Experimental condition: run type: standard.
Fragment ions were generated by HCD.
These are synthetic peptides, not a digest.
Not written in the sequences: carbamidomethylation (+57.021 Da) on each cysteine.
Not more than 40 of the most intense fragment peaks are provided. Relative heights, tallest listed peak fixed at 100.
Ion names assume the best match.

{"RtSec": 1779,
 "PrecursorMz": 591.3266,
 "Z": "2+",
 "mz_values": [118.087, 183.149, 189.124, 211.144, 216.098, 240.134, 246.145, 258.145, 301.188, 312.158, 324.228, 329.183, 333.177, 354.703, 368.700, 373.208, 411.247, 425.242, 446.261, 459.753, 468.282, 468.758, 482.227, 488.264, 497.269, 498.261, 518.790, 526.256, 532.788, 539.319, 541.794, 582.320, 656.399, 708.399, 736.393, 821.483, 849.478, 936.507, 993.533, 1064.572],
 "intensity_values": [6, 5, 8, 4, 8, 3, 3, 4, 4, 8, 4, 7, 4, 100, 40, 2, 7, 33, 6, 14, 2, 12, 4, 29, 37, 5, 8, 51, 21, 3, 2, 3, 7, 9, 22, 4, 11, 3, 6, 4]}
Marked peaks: y1 +V at 118.087, y2 +A at 189.124, y3 +G at 246.145, y4 +S at 333.177, y5 +L at 446.261, y7 +PI at 656.399, b4 at 526.256, b5^2 +P at 312.158, b6 +I at 736.393, b6^2 at 368.700, b7 +L at 849.478, b7^2 at 425.242, b8 +S at 936.507, b8^2 at 468.758, b9 +G at 993.533, b9^2 at 497.269, b10 +A at 1064.572, b10^2 at 532.788, b8-H2O^2 at 459.753, b9-H2O^2 at 488.264, a4 at 498.261, a6 at 708.399, a7 at 821.483, prec-H2O^2 at 582.320, int PI-CO at 183.149, int PI at 211.144, int SGA at 216.098, int LSG-H2O at 240.134, int LSG at 258.145, int PIL at 324.228, int LSGA at 329.183, int PILSG at 468.282, int PILSGA at 539.319
Peptide: MRTHPILSGAV
How sure: near certain
Theoretical neutral mass: 1180.6387 Da
Observed mass: 1180.639 Da
Stretches of unproven order: M1-H4